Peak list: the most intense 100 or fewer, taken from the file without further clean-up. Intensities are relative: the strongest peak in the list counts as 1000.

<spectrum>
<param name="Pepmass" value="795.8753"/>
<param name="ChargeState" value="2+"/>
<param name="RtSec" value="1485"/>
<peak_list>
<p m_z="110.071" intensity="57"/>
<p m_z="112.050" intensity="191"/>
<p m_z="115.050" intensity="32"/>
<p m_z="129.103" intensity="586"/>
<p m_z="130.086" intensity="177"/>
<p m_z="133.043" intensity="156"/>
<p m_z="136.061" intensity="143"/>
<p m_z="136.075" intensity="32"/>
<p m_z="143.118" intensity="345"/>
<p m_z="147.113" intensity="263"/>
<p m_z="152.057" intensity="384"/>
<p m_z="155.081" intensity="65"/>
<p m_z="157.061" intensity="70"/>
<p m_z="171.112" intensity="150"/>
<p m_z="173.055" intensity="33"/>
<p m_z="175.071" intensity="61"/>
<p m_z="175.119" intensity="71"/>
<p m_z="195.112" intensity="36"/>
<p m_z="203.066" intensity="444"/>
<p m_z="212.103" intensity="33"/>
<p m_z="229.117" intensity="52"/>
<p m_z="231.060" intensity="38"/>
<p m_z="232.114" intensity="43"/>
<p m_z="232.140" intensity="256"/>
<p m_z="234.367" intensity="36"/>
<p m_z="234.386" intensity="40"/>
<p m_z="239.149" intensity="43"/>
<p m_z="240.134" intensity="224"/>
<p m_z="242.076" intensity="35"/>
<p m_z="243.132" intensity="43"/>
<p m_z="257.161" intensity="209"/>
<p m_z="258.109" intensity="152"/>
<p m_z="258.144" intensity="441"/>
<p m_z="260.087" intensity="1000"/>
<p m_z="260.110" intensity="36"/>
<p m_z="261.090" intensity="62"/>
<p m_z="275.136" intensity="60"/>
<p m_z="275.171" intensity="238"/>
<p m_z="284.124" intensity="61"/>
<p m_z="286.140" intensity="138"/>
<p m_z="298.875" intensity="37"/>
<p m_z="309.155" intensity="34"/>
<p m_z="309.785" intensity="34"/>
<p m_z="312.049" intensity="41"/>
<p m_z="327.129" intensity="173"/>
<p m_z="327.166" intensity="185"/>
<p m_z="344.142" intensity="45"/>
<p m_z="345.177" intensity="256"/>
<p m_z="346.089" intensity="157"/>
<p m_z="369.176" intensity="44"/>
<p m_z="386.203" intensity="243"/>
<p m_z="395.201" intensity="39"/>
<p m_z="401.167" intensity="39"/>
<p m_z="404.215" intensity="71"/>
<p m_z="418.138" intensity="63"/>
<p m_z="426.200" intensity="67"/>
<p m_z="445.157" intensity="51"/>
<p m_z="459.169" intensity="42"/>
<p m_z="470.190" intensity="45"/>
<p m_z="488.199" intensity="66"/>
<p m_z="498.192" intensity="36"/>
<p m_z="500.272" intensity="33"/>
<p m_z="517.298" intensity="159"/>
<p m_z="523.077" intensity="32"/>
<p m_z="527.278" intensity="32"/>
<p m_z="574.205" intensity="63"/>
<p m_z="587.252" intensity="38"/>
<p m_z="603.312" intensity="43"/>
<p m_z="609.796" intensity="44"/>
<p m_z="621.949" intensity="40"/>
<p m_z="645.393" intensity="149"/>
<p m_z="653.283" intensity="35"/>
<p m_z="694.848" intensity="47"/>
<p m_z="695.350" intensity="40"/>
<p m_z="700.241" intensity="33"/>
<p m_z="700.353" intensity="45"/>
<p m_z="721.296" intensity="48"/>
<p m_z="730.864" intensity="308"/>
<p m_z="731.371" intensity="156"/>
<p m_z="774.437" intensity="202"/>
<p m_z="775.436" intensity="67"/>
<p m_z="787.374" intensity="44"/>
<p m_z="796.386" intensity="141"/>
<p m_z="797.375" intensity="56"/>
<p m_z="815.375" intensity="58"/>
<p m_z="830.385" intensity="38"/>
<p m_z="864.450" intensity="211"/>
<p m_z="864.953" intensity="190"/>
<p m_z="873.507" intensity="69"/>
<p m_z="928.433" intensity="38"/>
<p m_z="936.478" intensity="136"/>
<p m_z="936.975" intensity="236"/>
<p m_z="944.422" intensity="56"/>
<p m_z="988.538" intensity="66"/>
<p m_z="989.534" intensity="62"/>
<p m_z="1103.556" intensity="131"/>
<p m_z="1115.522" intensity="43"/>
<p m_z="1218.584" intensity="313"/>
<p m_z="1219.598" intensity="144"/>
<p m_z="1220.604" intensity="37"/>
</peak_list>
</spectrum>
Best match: SDGLDDDVEKLEQK
How sure: very high, 99%
PTMs: none
Molecular formula: C65H107N17O29
Calculated mass: 1589.7421 Da
Matched intensity: 50%
Bonds covered: 12 of 13
From protein: Collagen alpha-6(VI) chain (COL6A6, A6NMZ7)
Protein positions: 1303-1316
Order taken from the database: S1-D2
Ions assigned: y1-H2O (129.103); y1-NH3 (130.086); y1 (147.113); a2 (175.071); b2 (203.066); b3-H2O (242.076); y2-H2O (257.161); y2-NH3 (258.144); b3 (260.087); b3 iso1 (261.090); y2 (275.171); internal-DGL (286.140); internal-LDD (344.142); internal-DDD (346.089); y3-H2O (386.203); internal-DGLD (401.167); y3 (404.215); internal-DDDV (445.157); internal-LDDD (459.169); b5-H2O (470.190); b5 (488.199); y4-NH3 (500.272); y4 (517.298); y10(2+) (609.796); y5 (645.393); y12(2+) (694.848); y12(2+) iso1 (695.350); b7-H2O (700.241); y6 (774.437); y6 iso1 (775.436); y7 (873.507); y8 (988.538); y8 iso1 (989.534); y9 (1103.556); y10 (1218.584); y10 iso1 (1219.598); y10 iso2 (1220.604)

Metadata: The sample material stems from Homo sapiens. Recorded for this sample: material: lung tissue; clinical group: adjacent non-tumor lung; method: label-free LC-MS/MS, Q Exactive, basic reversed-phase fractionation; fraction: bRPLC fraction 05. Precursors were fragmented using HCD.